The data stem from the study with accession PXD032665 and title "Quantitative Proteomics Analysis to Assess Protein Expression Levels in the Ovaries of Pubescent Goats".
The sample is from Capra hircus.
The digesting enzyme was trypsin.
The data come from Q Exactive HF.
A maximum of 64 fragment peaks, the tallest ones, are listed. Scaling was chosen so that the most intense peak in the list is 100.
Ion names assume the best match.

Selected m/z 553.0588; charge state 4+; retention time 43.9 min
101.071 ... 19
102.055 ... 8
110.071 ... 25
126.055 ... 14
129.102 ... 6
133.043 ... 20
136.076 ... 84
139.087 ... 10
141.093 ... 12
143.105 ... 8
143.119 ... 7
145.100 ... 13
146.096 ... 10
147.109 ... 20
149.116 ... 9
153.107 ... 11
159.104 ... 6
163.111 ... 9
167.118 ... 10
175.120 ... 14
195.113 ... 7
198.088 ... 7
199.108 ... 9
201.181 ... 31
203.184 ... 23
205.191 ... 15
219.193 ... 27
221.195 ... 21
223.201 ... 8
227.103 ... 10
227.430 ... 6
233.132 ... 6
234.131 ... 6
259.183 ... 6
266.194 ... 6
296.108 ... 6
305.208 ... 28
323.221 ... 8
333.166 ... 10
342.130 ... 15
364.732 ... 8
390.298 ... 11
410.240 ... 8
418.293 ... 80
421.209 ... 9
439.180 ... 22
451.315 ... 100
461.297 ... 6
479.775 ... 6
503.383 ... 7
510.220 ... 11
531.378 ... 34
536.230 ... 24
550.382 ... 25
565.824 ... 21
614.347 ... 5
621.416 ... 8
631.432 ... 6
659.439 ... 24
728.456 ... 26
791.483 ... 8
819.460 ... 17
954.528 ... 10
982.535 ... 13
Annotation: [(451.315, "y_1"), (550.382, "y_2"), (621.416, "y_3"), (565.824, "y_8++"), (614.347, "y_9++"), (418.293, "b_1"), (531.378, "b_2"), (659.439, "b_3"), (819.460, "b_4"), (982.535, "b_5"), (390.298, "a_1"), (503.383, "a_2"), (631.432, "a_3"), (954.528, "a_5"), (167.118, "int(PP-CO)"), (195.113, "int(PP)"), (199.108, "int(PE-CO)"), (227.103, "int(PE)"), (342.130, "int(PED)"), (439.180, "int(PPED)"), (510.220, "int(PPEDA)"), (536.230, "int(PPPED)"), (101.071, "Imm-Q"), (102.055, "Imm-E"), (133.043, "Imm-C(cam)"), (136.076, "Imm-Y"), (305.208, "cleaved tag")]
Putative IDs:
1) [iTRAQ8plex]-LLQC[Carbamidomethyl]YPPPEDAAVK[iTRAQ8plex] (99%)
Mods: an iTRAQ 8-plex tag on the N-terminus, carbamidomethylation on C4 and an iTRAQ 8-plex tag on K14 | Molecular formula: C86[13C]14H161N23[15N]2O28S | Mass error: -0.6 ppm | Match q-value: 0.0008 | Stretches of unproven order: P7-A11